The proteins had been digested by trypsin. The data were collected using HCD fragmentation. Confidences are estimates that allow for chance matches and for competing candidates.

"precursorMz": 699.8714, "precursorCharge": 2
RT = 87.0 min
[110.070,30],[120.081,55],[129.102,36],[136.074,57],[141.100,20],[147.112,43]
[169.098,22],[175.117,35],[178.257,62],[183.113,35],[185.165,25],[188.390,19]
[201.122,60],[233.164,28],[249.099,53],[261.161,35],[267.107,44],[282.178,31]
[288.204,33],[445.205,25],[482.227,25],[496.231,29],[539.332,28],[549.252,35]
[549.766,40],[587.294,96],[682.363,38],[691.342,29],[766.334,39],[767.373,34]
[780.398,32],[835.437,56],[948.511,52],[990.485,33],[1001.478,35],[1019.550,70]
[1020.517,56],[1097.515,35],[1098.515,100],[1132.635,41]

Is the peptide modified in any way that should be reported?
No.

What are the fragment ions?
110.070 Imm-H, 120.081 Imm-F, 175.117 y1, 249.099 b2-H2O, 267.107 b2, 288.204 y2, 835.437 y7, 948.511 y8, 1019.550 y9, 1132.635 y10

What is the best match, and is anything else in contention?
EHLAIVFGEDIR (almost certain)

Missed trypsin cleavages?
None.

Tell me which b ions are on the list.
b2.

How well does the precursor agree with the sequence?
Computed m/z 699.8724, giving -1.5 ppm error.

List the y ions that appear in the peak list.
y1, y2, y7, y8, y9 and y10.